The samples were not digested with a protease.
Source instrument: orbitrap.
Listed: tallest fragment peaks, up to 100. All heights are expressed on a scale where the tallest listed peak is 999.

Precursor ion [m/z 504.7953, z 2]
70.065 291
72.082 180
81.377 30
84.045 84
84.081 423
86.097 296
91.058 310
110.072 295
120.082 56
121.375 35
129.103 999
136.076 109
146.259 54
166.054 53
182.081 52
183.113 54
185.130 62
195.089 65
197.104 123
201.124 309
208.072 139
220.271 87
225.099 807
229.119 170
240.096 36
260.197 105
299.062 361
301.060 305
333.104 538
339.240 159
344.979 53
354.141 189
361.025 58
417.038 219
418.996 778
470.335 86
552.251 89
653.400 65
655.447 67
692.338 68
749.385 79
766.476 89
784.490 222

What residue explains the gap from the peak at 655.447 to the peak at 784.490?
A residue mass of 129.043, that of glutamate (E), matches the observed gap of 129.043.

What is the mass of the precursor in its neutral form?
It is 1007.576 Da, since (m/z − 1.00728) × 2 gives that value.

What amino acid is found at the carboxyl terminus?
Leucine or isoleucine, symbol L/I.

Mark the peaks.
y2 +KL at 260.197, y4 +PL at 470.335, y6 +GK at 655.447, y7 +E at 784.490, b2 +SH at 225.099, b3 +E at 354.141, b7 at 749.385, y7-H2O at 766.476, a2 at 197.104, internal KPL at 339.240, imm P at 70.065, imm E-H2O at 84.045, imm K-NH3 at 84.081, imm L/I at 86.097, imm H at 110.072

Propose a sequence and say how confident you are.
1. SHEGKPLKL	0.98

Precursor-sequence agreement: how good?
Theoretical m/z 504.7955; mass error -0.3 ppm.

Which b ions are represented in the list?
b2, b3 and b7.